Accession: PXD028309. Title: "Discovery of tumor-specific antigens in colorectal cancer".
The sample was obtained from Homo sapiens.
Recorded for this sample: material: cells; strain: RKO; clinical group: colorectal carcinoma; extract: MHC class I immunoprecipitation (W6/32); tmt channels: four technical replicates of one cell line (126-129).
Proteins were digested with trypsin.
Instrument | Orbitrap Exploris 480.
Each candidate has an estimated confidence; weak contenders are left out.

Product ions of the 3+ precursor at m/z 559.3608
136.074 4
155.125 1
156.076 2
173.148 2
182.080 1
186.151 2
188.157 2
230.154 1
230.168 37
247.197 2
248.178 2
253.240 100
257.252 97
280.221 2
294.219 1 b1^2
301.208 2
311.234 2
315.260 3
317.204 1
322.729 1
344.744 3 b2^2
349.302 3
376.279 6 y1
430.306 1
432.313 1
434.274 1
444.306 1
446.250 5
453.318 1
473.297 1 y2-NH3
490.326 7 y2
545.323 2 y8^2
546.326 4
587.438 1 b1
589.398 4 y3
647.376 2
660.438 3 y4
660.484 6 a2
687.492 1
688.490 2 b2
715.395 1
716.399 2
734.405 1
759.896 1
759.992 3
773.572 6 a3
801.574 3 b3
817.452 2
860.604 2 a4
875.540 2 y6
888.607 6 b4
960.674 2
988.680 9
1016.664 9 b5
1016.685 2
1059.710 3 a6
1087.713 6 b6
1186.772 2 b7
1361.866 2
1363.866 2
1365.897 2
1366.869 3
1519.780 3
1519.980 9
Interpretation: [TMT6plex]-K[TMT6plex]TISQAVNK[TMT6plex]
How sure: 90%
Alternative assignments: n/a
Molecular formula: C66[13C]12H137N16[15N]3O20; Calculated mass: 1675.0601 Da; Matched intensity: 18%; Backbone bonds with an ion: 8 of 8; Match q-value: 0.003; From protein: Nck-associated protein 1 (NCKAP1, Q9Y2A7); Protein's organism: Homo sapiens